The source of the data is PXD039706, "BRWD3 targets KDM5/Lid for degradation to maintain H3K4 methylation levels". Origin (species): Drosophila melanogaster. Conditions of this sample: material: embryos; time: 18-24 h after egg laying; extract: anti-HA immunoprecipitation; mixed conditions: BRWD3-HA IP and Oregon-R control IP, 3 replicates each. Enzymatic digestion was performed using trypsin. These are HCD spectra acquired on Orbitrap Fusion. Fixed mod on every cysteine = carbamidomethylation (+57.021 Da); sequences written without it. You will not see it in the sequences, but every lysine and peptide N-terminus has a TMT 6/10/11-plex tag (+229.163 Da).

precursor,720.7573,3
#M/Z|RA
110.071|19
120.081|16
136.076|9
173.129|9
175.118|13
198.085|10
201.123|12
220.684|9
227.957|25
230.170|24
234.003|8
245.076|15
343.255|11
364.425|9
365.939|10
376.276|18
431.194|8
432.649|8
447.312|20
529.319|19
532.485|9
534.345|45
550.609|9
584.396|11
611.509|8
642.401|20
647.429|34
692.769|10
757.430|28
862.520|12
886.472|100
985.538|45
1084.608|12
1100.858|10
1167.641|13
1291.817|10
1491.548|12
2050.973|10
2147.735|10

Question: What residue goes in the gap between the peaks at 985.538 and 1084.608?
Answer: Between the peaks lies a gap of 99.070, matching valine (V), for which the residue mass is 99.068.

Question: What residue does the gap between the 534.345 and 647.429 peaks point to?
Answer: The spacing comes out at 113.084. That corresponds to leucine or isoleucine (L/I), residue mass 113.084.

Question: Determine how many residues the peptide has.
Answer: 16 residues.

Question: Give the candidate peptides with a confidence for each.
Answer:
#1 GEILDEVVTLSQISAK, probability 99%

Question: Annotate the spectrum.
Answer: {"int(VT-28)": 173.129, "int(VT)": 201.123, "whole tag": 230.170, "int(DE)": 245.076, "y1": 376.276, "y2": 447.312, "b3": 529.319, "y3": 534.345, "b4": 642.401, "y4": 647.429, "b5": 757.430, "y6": 862.520, "b6": 886.472, "b7": 985.538, "b8": 1084.608, "b9-18": 1167.641}

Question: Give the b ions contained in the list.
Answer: b3, b4, b5, b6, b7 and b8.